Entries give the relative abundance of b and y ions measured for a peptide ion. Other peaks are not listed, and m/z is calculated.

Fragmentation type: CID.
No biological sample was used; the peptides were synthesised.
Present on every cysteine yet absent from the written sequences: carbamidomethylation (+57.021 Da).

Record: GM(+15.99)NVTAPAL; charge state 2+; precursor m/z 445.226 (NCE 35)
<132.102, 114> "y1"|<203.139, 45> "y2"|
<300.192, 500> "y3"|<371.229, 999> "y4"|
<418.175, 704> "b4"|<472.277, 477> "y5"|
<519.223, 817> "b5"|<590.260, 409> "b6"|
<687.313, 23> "b7"|<758.350, 273> "b8"|
<832.423, 23> "y8"

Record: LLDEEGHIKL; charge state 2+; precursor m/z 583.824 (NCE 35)
<227.175, 270> "b2"|<260.197, 200> "y2"|
<342.202, 150> "b3"|<373.281, 100> "y3"|
<454.230, 40> "b8^2"|<470.740, 340> "y8^2"|
<471.245, 180> "b4"|<510.340, 90> "y4"|
<518.277, 999> "b9^2"|<527.282, 509> "y9^2"|
<567.361, 240> "y5"|<600.288, 60> "b5"|
<657.309, 20> "b6"|<696.404, 140> "y6"|
<794.368, 230> "b7"|<825.446, 170> "y7"|
<907.452, 480> "b8"|<940.473, 889> "y8"|
<1035.547, 40> "b9"|<1053.557, 40> "y9"

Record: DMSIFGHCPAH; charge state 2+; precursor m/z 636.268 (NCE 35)
<227.114, 30> "y2"|<247.075, 70> "b2"|
<311.132, 50> "y5^2"|<324.167, 180> "y3"|
<334.107, 130> "b3"|<339.642, 20> "y6^2"|
<394.673, 20> "b7^2"|<413.177, 150> "y7^2"|
<447.191, 70> "b4"|<469.719, 190> "y8^2"|
<474.689, 30> "b8^2"|<484.197, 230> "y4"|
<513.235, 360> "y9^2"|<523.215, 100> "b9^2"|
<558.734, 100> "b10^2"|<578.755, 470> "y10^2"|
<594.259, 130> "b5"|<621.256, 420> "y5"|
<651.281, 40> "b6"|<678.278, 639> "y6"|
<788.340, 190> "b7"|<825.346, 999> "y7"|
<938.430, 130> "y8"|<948.370, 190> "b8"|
<1025.462, 160> "y9"|<1045.423, 20> "b9"|
<1116.460, 619> "b10"

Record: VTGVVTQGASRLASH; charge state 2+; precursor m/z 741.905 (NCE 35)
<243.109, 190> "y2"|<258.145, 90> "b3"|
<314.146, 90> "y3"|<357.213, 220> "b4"|
<427.230, 90> "y4"|<456.282, 100> "b5"|
<463.744, 20> "y9^2"|<514.268, 100> "y10^2"|
<528.793, 70> "b11^2"|<557.329, 40> "b6"|
<563.802, 270> "y11^2"|<583.331, 130> "y5"|
<585.336, 30> "b12^2"|<613.336, 100> "y12^2"|
<620.854, 30> "b13^2"|<641.847, 450> "y13^2"|
<664.370, 40> "b14^2"|<670.363, 330> "y6"|
<685.388, 110> "b7"|<692.371, 270> "y14^2"|
<798.422, 779> "y8"|<813.446, 40> "b9"|
<900.479, 20> "b10"|<926.480, 420> "y9"|
<1027.528, 999> "y10"|<1056.580, 230> "b11"|
<1126.596, 460> "y11"|<1169.664, 290> "b12"|
<1240.701, 999> "b13"|<1282.686, 50> "y13"|
<1327.733, 689> "b14"

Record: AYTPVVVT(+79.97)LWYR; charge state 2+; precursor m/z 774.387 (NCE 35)
<235.108, 10> "b2"|<336.155, 160> "b3"|
<338.182, 220> "y2"|<433.208, 20> "b4"|
<459.218, 20> "y6^2"|<508.752, 20> "y7^2"|
<524.262, 330> "y3"|<532.277, 50> "b5"|
<558.286, 80> "y8^2"|<606.812, 999> "y9^2"|
<631.345, 190> "b6"|<637.346, 100> "y4"|
<657.336, 380> "y10^2"|<730.413, 200> "b7"|
<738.868, 190> "y11^2"|<818.360, 170> "y5"|
<917.428, 170> "y6"|<1016.497, 150> "y7"|
<1024.511, 60> "b9"|<1115.565, 70> "y8"|
<1210.591, 80> "b10"|<1212.618, 290> "y9"|
<1313.665, 30> "y10"|<1373.654, 70> "b11"

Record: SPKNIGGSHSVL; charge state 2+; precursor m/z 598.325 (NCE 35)
<231.170, 11> "y2"|<313.187, 57> "b3"|
<427.230, 57> "b4"|<439.728, 161> "b9^2"|
<455.261, 57> "y4"|<483.244, 528> "b10^2"|
<506.283, 436> "y10^2"|<532.778, 999> "b11^2"|
<540.314, 161> "b5"|<542.293, 184> "y5"|
<554.809, 103> "y11^2"|<654.357, 34> "b7"|
<656.336, 184> "y7"|<741.389, 57> "b8"|
<769.420, 69> "y8"|<878.448, 80> "b9"|
<883.463, 149> "y9"|<965.480, 34> "b10"|
<1011.558, 34> "y10"

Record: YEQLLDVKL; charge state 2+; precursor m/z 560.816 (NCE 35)
<260.197, 549> "y2"|<293.113, 529> "b2"|
<294.192, 70> "y5^2"|<359.265, 649> "y3"|
<414.763, 80> "y7^2"|<421.172, 400> "b3"|
<474.292, 669> "y4"|<495.269, 190> "b8^2"|
<534.256, 360> "b4"|<587.376, 529> "y5"|
<647.340, 639> "b5"|<700.460, 609> "y6"|
<762.367, 529> "b6"|<828.519, 999> "y7"|
<861.435, 939> "b7"|<957.562, 70> "y8"|
<989.530, 160> "b8"

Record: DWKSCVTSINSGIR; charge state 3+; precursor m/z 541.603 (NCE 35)
<173.116, 75> "y3^2"|<175.119, 94> "y1"|
<215.608, 19> "b3^2"|<259.124, 38> "b4^2"|
<273.653, 38> "y5^2"|<288.203, 57> "y2"|
<302.114, 132> "b2"|<330.195, 113> "y6^2"|
<339.139, 19> "b5^2"|<345.224, 264> "y3"|
<373.711, 151> "y7^2"|<388.673, 226> "b6^2"|
<424.235, 509> "y8^2"|<430.208, 377> "b3"|
<432.257, 358> "y4"|<439.197, 659> "b7^2"|
<473.769, 490> "y9^2"|<482.713, 189> "b8^2"|
<517.241, 75> "b4"|<546.299, 999> "y5"|
<596.277, 320> "b10^2"|<597.301, 75> "y11^2"|
<639.793, 377> "b11^2"|<659.383, 320> "y6"|
<661.348, 547> "y12^2"|<668.304, 75> "b12^2"|
<677.271, 113> "b5"|<724.846, 189> "b13^2"|
<746.416, 698> "y7"|<754.388, 75> "y13^2"|
<776.340, 415> "b6"|<847.463, 283> "y8"|
<877.387, 170> "b7"|<946.532, 94> "y9"|
<964.419, 132> "b8"|<1077.503, 38> "b9"

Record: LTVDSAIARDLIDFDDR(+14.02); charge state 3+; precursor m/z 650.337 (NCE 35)
<215.139, 40> "b2"|<304.162, 50> "y2"|
<341.146, 10> "y5^2"|<397.688, 30> "y6^2"|
<419.188, 60> "y3"|<429.234, 30> "b4"|
<454.230, 20> "y7^2"|<464.267, 20> "b9^2"|
<521.780, 100> "b10^2"|<566.257, 130> "y4"|
<578.322, 260> "b11^2"|<587.304, 20> "b6"|
<589.794, 70> "y9^2"|<625.312, 210> "y10^2"|
<634.864, 240> "b12^2"|<681.284, 529> "y5"|
<681.854, 190> "y11^2"|<692.378, 150> "b13^2"|
<700.388, 20> "b7"|<717.373, 90> "y12^2"|
<760.889, 160> "y13^2"|<765.912, 20> "b14^2"|
<794.368, 220> "y6"|<818.402, 360> "y14^2"|
<823.425, 20> "b15^2"|<867.936, 999> "y15^2"|
<907.452, 50> "y7"|<918.460, 140> "y16^2"|
<927.526, 10> "b9"|<1022.479, 30> "y8"|
<1042.553, 60> "b10"|<1155.637, 90> "b11"

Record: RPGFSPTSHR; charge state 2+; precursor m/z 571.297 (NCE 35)
<175.119, 218> "y1"|<254.161, 73> "b2"|
<312.178, 54> "y2"|<399.210, 54> "y3"|
<458.251, 454> "b4"|<484.241, 145> "b9^2"|
<493.246, 309> "y9^2"|<545.283, 73> "b5"|
<597.310, 109> "y5"|<684.342, 73> "y6"|
<743.383, 109> "b7"|<830.416, 200> "b8"|
<831.411, 109> "y7"|<888.432, 164> "y8"|
<967.474, 999> "b9"|<985.485, 763> "y9"

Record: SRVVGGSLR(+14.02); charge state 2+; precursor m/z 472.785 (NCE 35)
<189.135, 490> "y1"|<244.140, 240> "b2"|
<278.664, 10> "b6^2"|<301.685, 10> "y6^2"|
<302.219, 60> "y2"|<322.180, 20> "b7^2"|
<343.209, 60> "b3"|<378.722, 20> "b8^2"|
<389.251, 30> "y3"|<429.269, 80> "y8^2"|
<442.277, 160> "b4"|<446.272, 140> "y4"|
<499.299, 50> "b5"|<503.294, 769> "y5"|
<556.320, 40> "b6"|<602.362, 689> "y6"|
<643.352, 280> "b7"|<701.430, 999> "y7"|
<756.436, 739> "b8"

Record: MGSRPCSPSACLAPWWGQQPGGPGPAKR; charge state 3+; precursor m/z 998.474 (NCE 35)
<303.214, 10> "y2"|<341.703, 10> "y7^2"|
<345.147, 20> "b6^2"|<418.741, 80> "y9^2"|
<432.202, 50> "b4"|<471.304, 40> "y4"|
<516.224, 20> "b10^2"|<528.325, 20> "y5"|
<529.255, 40> "b5"|<575.310, 50> "y12^2"|
<596.239, 70> "b11^2"|<625.378, 120> "y6"|
<652.781, 50> "b12^2"|<668.349, 170> "y13^2"|
<682.399, 80> "y7"|<688.299, 100> "b13^2"|
<689.286, 60> "b6"|<736.826, 30> "b14^2"|
<739.421, 100> "y8"|<761.389, 50> "y14^2"|
<776.318, 80> "b7"|<809.916, 839> "y15^2"|
<829.865, 50> "b15^2"|<836.474, 999> "y9"|
<845.434, 150> "y16^2"|<873.371, 30> "b8"|
<901.976, 30> "y17^2"|<922.905, 30> "b16^2"|
<951.416, 40> "b17^2"|<960.403, 50> "b9"|
<964.532, 160> "y10"|<981.991, 100> "y18^2"|
<1015.445, 40> "b18^2"|<1031.440, 100> "b10"|
<1061.026, 10> "y20^2"|<1079.474, 80> "b19^2"|
<1092.591, 40> "y11"|<1109.552, 70> "y21^2"|
<1149.612, 400> "y12"|<1153.068, 40> "y22^2"|
<1156.511, 20> "b21^2"|<1191.470, 70> "b11"|
<1281.610, 100> "y24^2"|<1304.554, 120> "b12"|
<1310.586, 20> "b25^2"|<1335.692, 130> "y13"|
<1346.104, 10> "b26^2"|<1359.661, 10> "y25^2"|
<1375.592, 699> "b13"|<1410.152, 30> "b27^2"|
<1521.771, 30> "y14"|<1618.824, 200> "y15"|
<1658.724, 40> "b15"|<1689.861, 30> "y16"|
<1844.803, 20> "b16"

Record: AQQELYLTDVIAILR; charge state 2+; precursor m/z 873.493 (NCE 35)
<288.203, 180> "y2"|<328.162, 40> "b3"|
<401.287, 170> "y3"|<457.204, 60> "b4"|
<472.324, 440> "y4"|<570.288, 210> "b5"|
<585.408, 240> "y5"|<588.853, 10> "y10^2"|
<645.395, 50> "y11^2"|<684.477, 130> "y6"|
<733.352, 360> "b6"|<773.946, 270> "y13^2"|
<799.504, 460> "y7"|<837.975, 20> "y14^2"|
<846.436, 390> "b7"|<900.551, 799> "y8"|
<947.483, 190> "b8"|<1013.635, 889> "y9"|
<1062.510, 80> "b9"|<1161.579, 190> "b10"|
<1176.699, 999> "y10"|<1274.663, 300> "b11"|
<1289.783, 210> "y11"|<1345.700, 180> "b12"|
<1418.825, 120> "y12"|<1458.784, 280> "b13"|
<1546.884, 60> "y13"|<1571.868, 80> "b14"

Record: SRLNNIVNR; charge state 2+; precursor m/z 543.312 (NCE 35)
<175.119, 400> "y1"|<236.137, 20> "b4^2"|
<244.140, 230> "b2"|<251.161, 10> "y4^2"|
<289.162, 210> "y2"|<293.159, 30> "b5^2"|
<308.182, 20> "y5^2"|<349.701, 60> "b6^2"|
<357.224, 50> "b3"|<365.204, 10> "y6^2"|
<388.230, 519> "y3"|<399.235, 50> "b7^2"|
<421.746, 70> "y7^2"|<456.257, 50> "b8^2"|
<471.267, 170> "b4"|<499.796, 210> "y8^2"|
<501.314, 360> "y4"|<585.310, 370> "b5"|
<615.357, 340> "y5"|<698.394, 559> "b6"|
<729.400, 529> "y6"|<797.463, 709> "b7"|
<842.484, 999> "y7"|<911.506, 749> "b8"